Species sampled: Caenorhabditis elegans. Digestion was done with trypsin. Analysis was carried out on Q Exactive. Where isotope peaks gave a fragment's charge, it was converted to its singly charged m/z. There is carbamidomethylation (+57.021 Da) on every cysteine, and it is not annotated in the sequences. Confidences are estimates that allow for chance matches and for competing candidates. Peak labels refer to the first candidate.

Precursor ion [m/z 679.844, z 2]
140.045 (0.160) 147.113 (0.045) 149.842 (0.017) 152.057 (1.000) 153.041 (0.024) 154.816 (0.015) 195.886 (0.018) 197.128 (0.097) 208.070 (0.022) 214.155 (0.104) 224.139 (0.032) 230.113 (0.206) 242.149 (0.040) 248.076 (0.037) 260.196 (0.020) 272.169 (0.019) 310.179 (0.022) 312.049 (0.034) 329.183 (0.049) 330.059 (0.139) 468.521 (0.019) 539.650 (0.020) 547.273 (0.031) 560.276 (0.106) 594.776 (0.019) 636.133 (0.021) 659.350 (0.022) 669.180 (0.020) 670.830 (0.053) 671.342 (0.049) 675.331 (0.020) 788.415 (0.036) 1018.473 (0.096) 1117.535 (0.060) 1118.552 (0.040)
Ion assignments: 147.11 [y1+ +K]; 547.27 [y5+]; 675.33 [y6+ +Q]; 788.42 [y7+ +L]; 1018.47 [y9+ +DD]; 1117.54 [y10+ +V]; 242.15 [b2+ +QL]; 329.18 [y3-H2O+]; 224.14 [b2-H2O+]; 214.16 [a2+]
Hits:
- QLVDDLQAEEAK (almost certain)
Theoretical neutral mass: 1357.6725 Da
Share of listed intensity explained: 19%
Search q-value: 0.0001
From protein: Myosin-1 (myo-1, P02567)
Organism: Caenorhabditis elegans
Neutral mass: 1357.673 Da